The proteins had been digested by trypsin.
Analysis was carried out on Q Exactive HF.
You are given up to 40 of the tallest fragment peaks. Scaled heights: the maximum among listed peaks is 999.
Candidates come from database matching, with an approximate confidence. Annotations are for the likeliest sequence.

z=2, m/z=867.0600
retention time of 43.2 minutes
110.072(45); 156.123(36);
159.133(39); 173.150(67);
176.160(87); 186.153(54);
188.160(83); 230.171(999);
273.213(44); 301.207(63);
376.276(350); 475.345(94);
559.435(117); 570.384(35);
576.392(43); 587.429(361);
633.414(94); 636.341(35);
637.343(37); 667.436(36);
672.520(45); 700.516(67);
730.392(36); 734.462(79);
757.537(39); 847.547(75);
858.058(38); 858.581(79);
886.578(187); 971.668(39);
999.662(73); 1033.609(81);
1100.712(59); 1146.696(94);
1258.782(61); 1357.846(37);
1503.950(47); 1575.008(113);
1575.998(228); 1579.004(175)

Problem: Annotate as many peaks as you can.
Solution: 376.28 [y1]; 475.35 [y2]; 576.39 [y3]; 633.41 [y4]; 734.46 [y5]; 847.55 [y6]; 1033.61 [y8]; 1146.70 [y9]; 587.43 [b1]; 700.52 [b2]; 757.54 [b3]; 886.58 [b4]; 999.66 [b5]; 1100.71 [b6]; 1258.78 [b8]; 1357.85 [b9]; 559.44 [a1]; 672.52 [a2]; 858.58 [a4]; 971.67 [a5]; 858.06 [parent-H2O++]; 230.17 [whole tag]

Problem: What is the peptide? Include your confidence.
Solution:
  (tmt)-K(tmt)LGELTGTVK(tmt) (high, 90%)

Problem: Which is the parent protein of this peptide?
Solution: Mitochondrial import inner membrane translocase subunit TIM44 (Timm44, O35857), residues 121 to 130.

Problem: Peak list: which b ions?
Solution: b1, b2, b3, b4, b5, b6, b8 and b9.

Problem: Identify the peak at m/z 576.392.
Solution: The ion y3 gives the peak at m/z 576.392; it corresponds to the last 3 residues (TVK), charge 1+.